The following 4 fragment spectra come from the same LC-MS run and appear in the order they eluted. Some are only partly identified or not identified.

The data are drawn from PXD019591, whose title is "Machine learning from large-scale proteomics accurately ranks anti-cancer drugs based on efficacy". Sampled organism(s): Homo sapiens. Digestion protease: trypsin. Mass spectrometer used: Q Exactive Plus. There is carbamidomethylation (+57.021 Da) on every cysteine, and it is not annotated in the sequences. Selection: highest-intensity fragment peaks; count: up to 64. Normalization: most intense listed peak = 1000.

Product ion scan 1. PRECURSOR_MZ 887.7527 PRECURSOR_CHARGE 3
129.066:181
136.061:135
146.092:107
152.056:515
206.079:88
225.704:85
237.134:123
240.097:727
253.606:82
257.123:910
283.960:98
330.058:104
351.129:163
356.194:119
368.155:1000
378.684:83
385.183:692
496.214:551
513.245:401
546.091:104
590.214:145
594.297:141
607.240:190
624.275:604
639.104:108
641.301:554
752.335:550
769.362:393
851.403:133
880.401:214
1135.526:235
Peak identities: 356.19: y(3), 257.12: b(2), 385.18: b(3), 513.25: b(4), 641.30: b(5), 769.36: b(6), 594.30: y(5)-H2O, 851.40: y(7)-NH3, 240.10: b(2)-NH3, 368.16: b(3)-NH3, 496.21: b(4)-NH3, 624.28: b(5)-NH3, 752.34: b(6)-NH3, 880.40: b(7)-NH3, 1135.53: b(9)-H2O, 237.13: internal HV
Plausible peptides:
- QQQQQQQQQQQQQQQQQQHVT 90%
Protein: Vascular endothelial zinc finger 1 (VEZF1, Q14119); Organism: Homo sapiens

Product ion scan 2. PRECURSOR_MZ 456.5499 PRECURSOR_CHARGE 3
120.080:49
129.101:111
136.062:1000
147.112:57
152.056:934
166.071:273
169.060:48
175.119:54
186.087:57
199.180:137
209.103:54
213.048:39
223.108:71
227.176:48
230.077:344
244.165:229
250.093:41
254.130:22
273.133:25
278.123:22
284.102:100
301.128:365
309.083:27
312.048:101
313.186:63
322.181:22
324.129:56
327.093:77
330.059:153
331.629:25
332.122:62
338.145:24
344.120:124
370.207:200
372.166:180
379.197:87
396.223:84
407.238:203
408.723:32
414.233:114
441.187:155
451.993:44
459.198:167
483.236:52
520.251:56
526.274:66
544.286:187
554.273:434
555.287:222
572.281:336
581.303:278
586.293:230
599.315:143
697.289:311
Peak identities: 147.11: y(1), 244.17: y(2), 697.29: y(6), 301.13: b(2), 372.17: b(3), 459.20: b(4), 572.28: b(5), 129.10: y(1)-H2O, 313.19: y(3)-H3PO4, 414.23: y(4)-H3PO4, 599.32: y(6)-H3PO4, 441.19: b(4)-H2O, 554.27: b(5)-H2O, 273.13: a(2), 544.29: a(5)
Plausible peptides:
- YHASLVGQTS(+79.97)PK 95%
Protein: Nucleolar protein 58 (NOP58, Q9Y2X3); Organism: Homo sapiens

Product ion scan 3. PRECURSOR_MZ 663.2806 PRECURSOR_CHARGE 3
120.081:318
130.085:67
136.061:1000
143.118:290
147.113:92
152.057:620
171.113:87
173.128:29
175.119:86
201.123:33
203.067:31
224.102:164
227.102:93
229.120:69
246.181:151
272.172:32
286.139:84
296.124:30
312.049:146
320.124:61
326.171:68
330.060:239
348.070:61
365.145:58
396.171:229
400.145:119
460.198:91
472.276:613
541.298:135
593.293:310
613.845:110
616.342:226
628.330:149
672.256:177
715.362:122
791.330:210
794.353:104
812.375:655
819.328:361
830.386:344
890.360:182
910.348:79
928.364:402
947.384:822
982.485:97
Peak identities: 147.11: y(1), 246.18: y(2), 472.28: y(4), 928.36: y(8), 400.15: b(3), 672.26: b(7), 819.33: b(8), 890.36: b(9), 947.38: b(10), 130.09: y(1)-NH3, 541.30: y(5)-H3PO4, 628.33: y(6)-H3PO4, 715.36: y(7)-H3PO4, 830.39: y(8)-H3PO4, 910.35: y(8)-H2O, 791.33: a(8), 143.12: internal GI-CO, 171.11: internal GI, 201.12: internal ID-CO, 203.07: internal DS, 227.10: internal PE, 229.12: internal ID, 286.14: internal GID, 326.17: internal PEV, 120.08: immonium F
Plausible peptides:
- MMHGGTGFAGIDSSS(+79.97)PEVK 95%
Protein: Poly(rC)-binding protein 1 (PCBP1, Q15365); Organism: Homo sapiens

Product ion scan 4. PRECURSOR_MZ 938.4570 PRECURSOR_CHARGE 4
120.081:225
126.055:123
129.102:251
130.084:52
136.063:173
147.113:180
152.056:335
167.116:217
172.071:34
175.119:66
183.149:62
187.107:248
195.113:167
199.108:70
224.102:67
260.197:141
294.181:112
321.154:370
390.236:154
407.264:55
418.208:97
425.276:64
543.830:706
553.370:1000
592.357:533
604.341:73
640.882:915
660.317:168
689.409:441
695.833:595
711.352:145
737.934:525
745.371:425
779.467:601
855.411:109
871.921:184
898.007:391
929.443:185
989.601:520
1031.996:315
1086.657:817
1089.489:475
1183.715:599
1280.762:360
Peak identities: 147.11: y(1), 260.20: y(2), 553.37: y(5), 779.47: y(7), 390.24: y(7)++, 989.60: y(9), 1086.66: y(10), 543.83: y(10)++, 1183.72: y(11), 592.36: y(11)++, 1280.76: y(12), 640.88: y(12)++, 689.41: y(13)++, 737.93: y(14)++, 604.34: b(5), 129.10: y(1)-H2O, 130.08: y(1)-NH3, 898.01: y(18)-H3PO4++, 1089.49: b(21)-H3PO4++, 167.12: internal PP-CO, 187.11: internal VS, 195.11: internal PP, 294.18: internal PPV, 407.26: internal PPVL
Plausible peptides:
- KPSKYPLCSADAAVSTT(+79.97)PPGS(+79.97)PPPPPPLPEPPVLK with an M+1 precursor 35%
- KPSKYPLCSADAAVS(+79.97)TTPPGS(+79.97)PPPPPPLPEPPVLK with an M+1 precursor 20%
- KPSKYPLCS(+79.97)ADAAVSTTPPGS(+79.97)PPPPPPLPEPPVLK with an M+1 precursor 10%
- KPSKYPLCSADAAVST(+79.97)TPPGS(+79.97)PPPPPPLPEPPVLK with an M+1 precursor 5%
Too few site-determining ions to place the modification firmly.